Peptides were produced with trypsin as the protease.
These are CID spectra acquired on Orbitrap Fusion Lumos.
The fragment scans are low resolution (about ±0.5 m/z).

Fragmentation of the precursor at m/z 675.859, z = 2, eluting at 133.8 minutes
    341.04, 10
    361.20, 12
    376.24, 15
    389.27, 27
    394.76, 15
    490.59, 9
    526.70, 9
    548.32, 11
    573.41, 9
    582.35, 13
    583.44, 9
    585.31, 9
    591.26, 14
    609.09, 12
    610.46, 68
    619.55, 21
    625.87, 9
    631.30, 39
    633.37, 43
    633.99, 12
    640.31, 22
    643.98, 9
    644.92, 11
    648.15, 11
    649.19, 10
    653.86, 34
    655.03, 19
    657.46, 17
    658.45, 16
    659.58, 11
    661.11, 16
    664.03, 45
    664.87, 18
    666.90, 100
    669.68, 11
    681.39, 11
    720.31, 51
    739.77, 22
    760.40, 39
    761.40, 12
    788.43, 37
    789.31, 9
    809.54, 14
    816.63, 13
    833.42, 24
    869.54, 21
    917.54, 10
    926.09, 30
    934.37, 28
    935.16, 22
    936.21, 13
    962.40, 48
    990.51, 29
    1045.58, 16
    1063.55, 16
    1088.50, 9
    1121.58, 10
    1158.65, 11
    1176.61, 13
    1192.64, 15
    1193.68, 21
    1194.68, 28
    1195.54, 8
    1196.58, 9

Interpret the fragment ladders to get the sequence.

The precursor's neutral mass is 1349.703 Da, given m/z 675.859 and charge 2+.

Starting from water plus a proton (19.018), the y series reads from the C-terminus:
y(n) 389.27: +370.25 = residues not identified by this step
y(n) 631.30: +242.03 = tentatively E + L/I, or N + Q, order unknown
y(n) 760.40: +129.10 = E
y(n) 990.51: +230.11 = tentatively D + D, or E + T, or M + V, order unknown
From the last y ion up to MH+: 360.20 = M with the terminal +229.16

b series, N-terminal residue first, counted from a proton (1.007):
b1 361.20: +360.19 = M with the terminal +229.16
b3 591.26: +230.06 = tentatively D + D, or E + T, or M + V, order unknown
b4 720.31: +129.05 = E
b5 833.42: +113.11 = L/I
b6 962.40: +128.98 = E
b7 1063.55: +101.15 = T
b8 1176.61: +113.06 = L/I
(MH+ - H2O) less the final b ion: 156.09 = R

These singly charged ions give only part of the sequence: [TMT6plex]-M(230.06 Da)ELETLR. L is written for L/I.

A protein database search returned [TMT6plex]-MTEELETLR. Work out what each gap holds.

230.06 = TE (calculated 230.090)
Whole peptide: calculated 1349.706 Da, measured 1349.703.

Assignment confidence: 0.99
Explained peaks:
361.20: b1+
389.27: y3+
591.26: b3+
631.30: y5+
666.90: prec-H2O++
720.31: b4+
760.40: y6+
761.40: y6+ isotope
833.42: b5+
962.40: b6+
990.51: y8+
1045.58: b7-H2O+
1063.55: b7+
1158.65: b8-H2O+
1176.61: b8+